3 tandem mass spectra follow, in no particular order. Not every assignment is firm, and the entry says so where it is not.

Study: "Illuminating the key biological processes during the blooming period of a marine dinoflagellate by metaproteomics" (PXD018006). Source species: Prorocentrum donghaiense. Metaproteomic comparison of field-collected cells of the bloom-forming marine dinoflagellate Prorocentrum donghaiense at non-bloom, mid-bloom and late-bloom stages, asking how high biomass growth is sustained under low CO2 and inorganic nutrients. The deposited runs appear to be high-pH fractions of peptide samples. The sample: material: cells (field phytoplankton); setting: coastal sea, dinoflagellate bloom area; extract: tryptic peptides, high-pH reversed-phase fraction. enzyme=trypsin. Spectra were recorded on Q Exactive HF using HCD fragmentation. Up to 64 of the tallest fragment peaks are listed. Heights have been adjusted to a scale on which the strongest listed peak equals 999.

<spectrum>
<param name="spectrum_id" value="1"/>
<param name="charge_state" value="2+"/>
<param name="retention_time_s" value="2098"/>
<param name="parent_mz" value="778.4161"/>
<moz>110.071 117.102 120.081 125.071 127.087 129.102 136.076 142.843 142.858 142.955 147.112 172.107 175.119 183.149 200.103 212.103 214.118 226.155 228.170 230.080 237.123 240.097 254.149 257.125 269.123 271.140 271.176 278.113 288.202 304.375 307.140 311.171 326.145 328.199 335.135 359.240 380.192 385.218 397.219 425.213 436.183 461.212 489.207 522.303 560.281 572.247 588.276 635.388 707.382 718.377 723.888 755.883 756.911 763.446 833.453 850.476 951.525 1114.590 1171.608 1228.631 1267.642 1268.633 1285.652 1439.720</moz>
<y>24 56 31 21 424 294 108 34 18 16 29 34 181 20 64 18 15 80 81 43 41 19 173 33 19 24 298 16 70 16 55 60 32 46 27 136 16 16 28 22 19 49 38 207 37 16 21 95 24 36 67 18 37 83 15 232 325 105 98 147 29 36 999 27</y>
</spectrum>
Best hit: VK[Carbamyl]GGGYTSQIYALR 0.50; alternatively [Carbamyl]-VKGGGYTSQIYALR 0.35
Explained peaks (best match): 136.08 immonium Y, 175.12 y1, 254.15 b2-NH3, 271.18 b2, 278.11 internal GGY, 288.20 y2, 311.17 b3-NH3, 328.20 b3, 335.14 internal GGGY, 359.24 y3, 385.22 b4, 425.21 b5-NH3, 522.30 y4, 588.28 b6-NH3, 635.39 y5, 763.45 y6, 833.45 y7-NH3, 850.48 y7, 951.53 y8, 1114.59 y9, 1171.61 y10, 1228.63 y11, 1267.64 y12-H2O, 1268.63 b12, 1285.65 y12, 1439.72 y13-NH3

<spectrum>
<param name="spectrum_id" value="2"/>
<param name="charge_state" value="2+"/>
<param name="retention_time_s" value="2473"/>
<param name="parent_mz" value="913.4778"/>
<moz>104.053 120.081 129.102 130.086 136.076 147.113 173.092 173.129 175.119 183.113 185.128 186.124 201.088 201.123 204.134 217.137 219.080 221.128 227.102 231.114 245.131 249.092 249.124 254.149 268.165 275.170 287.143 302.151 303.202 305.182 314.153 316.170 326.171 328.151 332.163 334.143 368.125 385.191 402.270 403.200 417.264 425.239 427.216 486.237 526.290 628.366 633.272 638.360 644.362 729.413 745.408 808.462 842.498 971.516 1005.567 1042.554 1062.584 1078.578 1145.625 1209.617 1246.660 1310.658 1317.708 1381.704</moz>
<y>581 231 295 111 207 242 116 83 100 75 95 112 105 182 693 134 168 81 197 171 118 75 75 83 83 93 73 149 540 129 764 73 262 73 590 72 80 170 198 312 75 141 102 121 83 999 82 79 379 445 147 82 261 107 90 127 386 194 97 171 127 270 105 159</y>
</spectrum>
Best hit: ISMLATM[Oxidation]GYITPEVVGK 0.75
Explained peaks: 104.05 immonium M, 129.10 y1-H2O, 130.09 y1-NH3, 136.08 immonium Y, 147.11 y1, 173.09 internal AT, 173.13 a2, 183.11 b2-H2O, 185.13 internal LA, 186.12 y2-H2O, 201.12 b2, 204.13 y2, 217.14 internal ML-CO, 219.08 internal SM, 227.10 internal PE, 245.13 internal ML, 249.09 internal TM[Oxidation], 303.20 y3, 314.15 b3-H2O, 316.17 internal MLA, 326.17 internal PEV, 328.15 internal TPE, 332.16 b3, 368.13 internal M[Oxidation]GY, 402.27 y4, 403.20 internal SMLA, 425.24 internal PEVV, 427.22 internal TPEV, 628.37 y6, 729.41 y7, 842.50 y8, 1005.57 y9, 1062.58 y10, 1145.63 y11-CH4SO, 1209.62 y11, 1246.66 y12-CH4SO, 1310.66 y12, 1317.71 y13-CH4SO, 1381.70 y13

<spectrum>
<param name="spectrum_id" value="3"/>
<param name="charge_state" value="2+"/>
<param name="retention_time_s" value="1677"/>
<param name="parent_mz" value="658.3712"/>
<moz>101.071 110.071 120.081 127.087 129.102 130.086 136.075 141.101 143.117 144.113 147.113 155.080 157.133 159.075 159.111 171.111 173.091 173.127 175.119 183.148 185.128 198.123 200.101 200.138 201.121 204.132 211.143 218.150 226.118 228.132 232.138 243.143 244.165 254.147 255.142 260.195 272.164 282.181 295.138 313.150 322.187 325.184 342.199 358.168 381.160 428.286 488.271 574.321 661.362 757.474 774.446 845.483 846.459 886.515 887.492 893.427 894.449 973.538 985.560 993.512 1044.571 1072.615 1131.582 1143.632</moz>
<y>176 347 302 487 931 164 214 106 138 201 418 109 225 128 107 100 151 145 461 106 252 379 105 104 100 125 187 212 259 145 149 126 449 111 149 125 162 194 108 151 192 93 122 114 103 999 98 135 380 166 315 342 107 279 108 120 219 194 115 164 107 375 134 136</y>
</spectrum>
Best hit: IASAQALSGTGALR 0.75
Explained peaks: 101.07 immonium Q, 157.13 a2, 175.12 y1, 185.13 b2, 244.17 a3, 254.15 b3-H2O, 325.18 b4-H2O, 661.36 y7, 774.45 y8, 845.48 y9, 973.54 y10, 1044.57 y11